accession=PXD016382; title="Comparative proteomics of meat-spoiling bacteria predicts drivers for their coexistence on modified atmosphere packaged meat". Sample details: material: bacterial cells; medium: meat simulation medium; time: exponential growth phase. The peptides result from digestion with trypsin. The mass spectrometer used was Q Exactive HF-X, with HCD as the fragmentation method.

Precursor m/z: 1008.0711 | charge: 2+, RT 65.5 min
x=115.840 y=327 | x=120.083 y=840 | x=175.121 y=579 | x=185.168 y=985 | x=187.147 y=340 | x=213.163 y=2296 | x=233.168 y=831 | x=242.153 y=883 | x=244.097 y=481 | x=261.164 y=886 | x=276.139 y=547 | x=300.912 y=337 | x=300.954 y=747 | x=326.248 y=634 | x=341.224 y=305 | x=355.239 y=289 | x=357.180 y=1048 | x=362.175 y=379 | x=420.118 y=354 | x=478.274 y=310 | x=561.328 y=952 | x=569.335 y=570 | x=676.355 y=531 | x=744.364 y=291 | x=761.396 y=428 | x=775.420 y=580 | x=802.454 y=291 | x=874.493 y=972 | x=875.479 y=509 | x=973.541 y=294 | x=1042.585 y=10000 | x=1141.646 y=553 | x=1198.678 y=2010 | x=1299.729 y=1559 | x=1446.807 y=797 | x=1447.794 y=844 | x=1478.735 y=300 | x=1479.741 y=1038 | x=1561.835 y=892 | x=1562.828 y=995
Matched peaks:
120.083 → F immonium
175.121 → y1
185.168 → a2
213.163 → b2
242.153 → int. LQ
244.097 → int. QD
326.248 → b3
355.239 → int. ILQ
357.180 → int. LQD
561.328 → y5
569.335 → b5
676.355 → y6
775.420 → y7
874.493 → y8
973.541 → b9
1042.585 → y10
1141.646 → b11
1198.678 → y12
1299.729 → y13
1446.807 → y14
1561.835 → y15
1562.828 → y15 iso1
Suggested sequence: VILQDFTGVPAVVDLAAMR
ID confidence: very high, 99%
Error: +17.6 ppm | Matched intensity: 76% | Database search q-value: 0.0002